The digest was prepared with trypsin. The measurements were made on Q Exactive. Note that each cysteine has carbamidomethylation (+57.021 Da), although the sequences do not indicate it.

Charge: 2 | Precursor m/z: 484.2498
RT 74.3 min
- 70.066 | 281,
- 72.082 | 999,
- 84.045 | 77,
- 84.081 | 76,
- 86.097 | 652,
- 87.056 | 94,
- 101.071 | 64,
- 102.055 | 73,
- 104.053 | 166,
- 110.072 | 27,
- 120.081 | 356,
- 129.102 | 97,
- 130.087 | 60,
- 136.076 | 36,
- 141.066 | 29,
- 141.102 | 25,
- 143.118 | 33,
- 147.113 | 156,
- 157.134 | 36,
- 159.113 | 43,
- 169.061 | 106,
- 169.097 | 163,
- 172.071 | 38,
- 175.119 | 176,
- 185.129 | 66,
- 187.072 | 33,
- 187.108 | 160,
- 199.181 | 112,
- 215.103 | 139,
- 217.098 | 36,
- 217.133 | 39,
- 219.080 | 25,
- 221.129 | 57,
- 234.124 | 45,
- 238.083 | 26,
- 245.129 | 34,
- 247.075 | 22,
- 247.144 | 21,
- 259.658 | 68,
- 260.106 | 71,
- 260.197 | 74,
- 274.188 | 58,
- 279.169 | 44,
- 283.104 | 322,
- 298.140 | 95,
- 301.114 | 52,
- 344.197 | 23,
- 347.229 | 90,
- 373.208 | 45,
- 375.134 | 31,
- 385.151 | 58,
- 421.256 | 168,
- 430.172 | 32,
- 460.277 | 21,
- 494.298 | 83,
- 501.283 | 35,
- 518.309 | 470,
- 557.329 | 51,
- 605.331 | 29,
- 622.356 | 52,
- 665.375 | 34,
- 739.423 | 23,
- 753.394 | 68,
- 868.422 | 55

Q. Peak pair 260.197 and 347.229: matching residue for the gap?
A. Gap of 87.032 observed, consistent with residue mass 87.032 for serine (S).

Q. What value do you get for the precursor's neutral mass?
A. M = (m/z − 1.00728) × 2 = 966.485 Da.

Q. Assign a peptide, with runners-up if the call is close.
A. VDMQFSLK (prob. 99%)

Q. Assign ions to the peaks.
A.
72.082  immonium V
84.045  immonium Q-NH3
84.081  immonium K-NH3
86.097  immonium L/I
101.071  immonium Q
104.053  immonium M
120.081  immonium F
129.102  y1-H2O
130.087  y1-NH3
147.113  y1
187.108  a2
215.103  b2
219.080  internal-DM-CO
247.075  internal-DM
260.106  internal-MQ
260.197  y2
347.229  y3
375.134  internal-DMQ
494.298  y4
605.331  y5-NH3
622.356  y5
753.394  y6
868.422  y7
Looks chimeric with: EGNFPFVR/2 at m/z 483.25, with y1 175.119, b2 187.072, y2 274.188, b3 301.114, y3 421.256, y4 518.309, y5 665.375